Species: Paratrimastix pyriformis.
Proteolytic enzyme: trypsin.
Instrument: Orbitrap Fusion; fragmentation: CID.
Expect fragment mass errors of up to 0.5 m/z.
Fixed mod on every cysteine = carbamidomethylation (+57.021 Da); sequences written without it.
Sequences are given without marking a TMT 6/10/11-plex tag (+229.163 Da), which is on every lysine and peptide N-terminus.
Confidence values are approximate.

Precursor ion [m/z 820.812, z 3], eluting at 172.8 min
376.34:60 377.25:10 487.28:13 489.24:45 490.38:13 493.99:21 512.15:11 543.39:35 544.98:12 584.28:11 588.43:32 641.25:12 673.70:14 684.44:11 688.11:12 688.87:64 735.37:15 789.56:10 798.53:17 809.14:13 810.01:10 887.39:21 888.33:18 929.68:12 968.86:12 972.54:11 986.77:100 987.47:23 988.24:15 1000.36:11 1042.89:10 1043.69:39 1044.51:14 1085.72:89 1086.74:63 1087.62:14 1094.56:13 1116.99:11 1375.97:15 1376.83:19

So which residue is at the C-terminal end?
Lysine, K.

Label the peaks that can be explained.
- 376.34: y1 +K
- 489.24: y2 +L
- 588.43: y3 +V
- 735.37: y4 +F
- 1094.56: y7 +DDE
- 1375.97: y10 +PLA
- 688.87: y10 2+
- 584.28: b3 +QIL
- 798.53: b5 +TI
- 929.68: b6 +M
- 493.99: b7 2+ +G
- 1085.72: b8 +V
- 543.39: b8 2+
- 986.77: b16 2+ or b7
- 377.25: y1 iso1
- 490.38: y2 iso1
- 1086.74: b8 iso1

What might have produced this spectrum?
QILTIMGVPLADDEFVLK
Match probability: 99%
Competing matches: n/a

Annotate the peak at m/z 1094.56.
m/z 1094.56 is assigned as y7, that is, the last 7 residues (DDEFVLK), charge 1+.